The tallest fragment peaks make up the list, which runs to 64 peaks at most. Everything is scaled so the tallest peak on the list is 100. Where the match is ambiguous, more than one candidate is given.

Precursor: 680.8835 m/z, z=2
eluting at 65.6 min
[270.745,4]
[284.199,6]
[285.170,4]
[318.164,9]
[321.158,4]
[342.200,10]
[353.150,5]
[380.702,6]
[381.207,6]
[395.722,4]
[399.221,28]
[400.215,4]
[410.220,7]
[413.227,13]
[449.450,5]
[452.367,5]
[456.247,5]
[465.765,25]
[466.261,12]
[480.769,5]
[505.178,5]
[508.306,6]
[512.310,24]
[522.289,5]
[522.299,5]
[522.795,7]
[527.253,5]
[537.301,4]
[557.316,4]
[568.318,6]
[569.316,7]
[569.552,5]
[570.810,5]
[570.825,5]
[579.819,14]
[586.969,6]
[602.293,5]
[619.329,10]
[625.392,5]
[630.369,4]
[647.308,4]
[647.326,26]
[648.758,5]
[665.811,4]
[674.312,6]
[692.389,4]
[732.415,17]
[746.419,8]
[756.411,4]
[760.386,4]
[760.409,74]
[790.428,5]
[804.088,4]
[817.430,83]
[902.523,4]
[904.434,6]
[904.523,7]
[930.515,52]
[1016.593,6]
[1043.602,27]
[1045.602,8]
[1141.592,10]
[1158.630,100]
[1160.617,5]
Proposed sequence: RQGASFIGILDIA (50%); alternatively RQGASFLGILDIA (50%)
Mass alone cannot separate the I and L versions.
Peak identities under the best match: b11 at 1158.630 | b8 at 817.430 | b7 at 760.409 | b9 at 930.515 | int. GILD at 399.221 | b10 at 1043.602 | b6 at 647.326 | b9++ at 465.765 | a7 at 732.415 | b11++ at 579.819 | b4 at 413.227 | b11-NH3 at 1141.592 | a6 at 619.329 | int. ILD at 342.200 | y3 at 318.164 | b7++ at 380.702 | int. IGI at 284.199 | b10++ at 522.299 | b11-H2O++ at 570.810 | b8-H2O++ at 400.215 | b2 at 285.170 | a9 at 902.523

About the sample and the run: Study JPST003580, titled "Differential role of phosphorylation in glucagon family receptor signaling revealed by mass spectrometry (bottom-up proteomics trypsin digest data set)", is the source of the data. In terms of species, the sample is from Homo sapiens. Recorded for this sample: strain: FreeStyle 293-F; material: cells; treatment: vehicle (DMSO); time: 10 min. Protein digestion was performed with trypsin.